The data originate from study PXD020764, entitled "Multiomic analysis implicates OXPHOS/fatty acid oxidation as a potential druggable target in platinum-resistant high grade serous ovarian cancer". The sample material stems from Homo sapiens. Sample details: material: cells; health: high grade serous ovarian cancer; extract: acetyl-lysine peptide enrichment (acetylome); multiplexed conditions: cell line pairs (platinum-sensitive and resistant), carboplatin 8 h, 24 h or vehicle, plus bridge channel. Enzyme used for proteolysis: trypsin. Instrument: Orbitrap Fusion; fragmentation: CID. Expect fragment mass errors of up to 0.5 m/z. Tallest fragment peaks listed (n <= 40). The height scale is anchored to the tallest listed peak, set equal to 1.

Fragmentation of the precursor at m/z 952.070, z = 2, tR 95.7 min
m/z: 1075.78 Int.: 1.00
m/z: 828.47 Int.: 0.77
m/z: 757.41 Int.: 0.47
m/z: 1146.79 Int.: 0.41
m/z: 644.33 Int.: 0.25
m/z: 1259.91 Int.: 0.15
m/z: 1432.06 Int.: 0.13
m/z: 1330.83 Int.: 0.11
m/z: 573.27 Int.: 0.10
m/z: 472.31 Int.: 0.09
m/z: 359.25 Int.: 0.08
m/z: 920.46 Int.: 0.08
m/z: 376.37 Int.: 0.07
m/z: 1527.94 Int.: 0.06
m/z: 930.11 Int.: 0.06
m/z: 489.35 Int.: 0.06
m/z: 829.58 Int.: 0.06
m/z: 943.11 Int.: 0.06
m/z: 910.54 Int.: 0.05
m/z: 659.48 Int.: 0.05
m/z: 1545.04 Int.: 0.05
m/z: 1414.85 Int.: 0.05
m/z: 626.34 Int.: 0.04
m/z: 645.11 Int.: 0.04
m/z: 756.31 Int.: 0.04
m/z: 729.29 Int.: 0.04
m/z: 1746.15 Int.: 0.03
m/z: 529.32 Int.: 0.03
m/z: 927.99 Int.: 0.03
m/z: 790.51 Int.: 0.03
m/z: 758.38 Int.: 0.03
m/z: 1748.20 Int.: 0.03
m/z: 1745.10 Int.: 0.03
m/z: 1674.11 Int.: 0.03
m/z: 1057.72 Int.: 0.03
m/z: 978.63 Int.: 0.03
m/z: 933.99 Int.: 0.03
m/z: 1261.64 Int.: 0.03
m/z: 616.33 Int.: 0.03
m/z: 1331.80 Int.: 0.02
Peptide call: [TMT6plex]-EITALAPSTMK[Acetyl]IK[TMT6plex]
Match confidence: 99%
Modifications: a TMT 6/10/11-plex tag on the N-terminus, acetylation on K11 and a TMT 6/10/11-plex tag on K13
Share of listed intensity explained: 85%
Bond coverage: 11 of 12
Peak labels:
m/z: 1075.78 Int.: 1.00 (y7)
m/z: 828.47 Int.: 0.77 (b6)
m/z: 757.41 Int.: 0.47 (b5)
m/z: 1146.79 Int.: 0.41 (y8)
m/z: 644.33 Int.: 0.25 (b4)
m/z: 1259.91 Int.: 0.15 (y9)
m/z: 1432.06 Int.: 0.13 (y11)
m/z: 1330.83 Int.: 0.11 (y10)
m/z: 573.27 Int.: 0.10 (b3)
m/z: 472.31 Int.: 0.09 (b2)
m/z: 359.25 Int.: 0.08 (?)
m/z: 920.46 Int.: 0.08 (?)
m/z: 376.37 Int.: 0.07 (y1)
m/z: 1527.94 Int.: 0.06 (?)
m/z: 930.11 Int.: 0.06 (?)
m/z: 489.35 Int.: 0.06 (y2)
m/z: 829.58 Int.: 0.06 (b6 M+1)
m/z: 943.11 Int.: 0.06 (precursor-H2O^2)
m/z: 910.54 Int.: 0.05 (?)
m/z: 659.48 Int.: 0.05 (y3)
m/z: 1545.04 Int.: 0.05 (y12)
m/z: 1414.85 Int.: 0.05 (?)
m/z: 626.34 Int.: 0.04 (b4-H2O)
m/z: 645.11 Int.: 0.04 (?)
m/z: 756.31 Int.: 0.04 (?)
m/z: 729.29 Int.: 0.04 (?)
m/z: 1746.15 Int.: 0.03 (?)
m/z: 529.32 Int.: 0.03 (y7-H2O^2)
m/z: 927.99 Int.: 0.03 (?)
m/z: 790.51 Int.: 0.03 (y4)
m/z: 758.38 Int.: 0.03 (b5 M+1)
m/z: 1748.20 Int.: 0.03 (?)
m/z: 1745.10 Int.: 0.03 (?)
m/z: 1674.11 Int.: 0.03 (?)
m/z: 1057.72 Int.: 0.03 (y7-H2O)
m/z: 978.63 Int.: 0.03 (y6)
m/z: 933.99 Int.: 0.03 (?)
m/z: 1261.64 Int.: 0.03 (?)
m/z: 616.33 Int.: 0.03 (a4)
m/z: 1331.80 Int.: 0.02 (y10 M+1)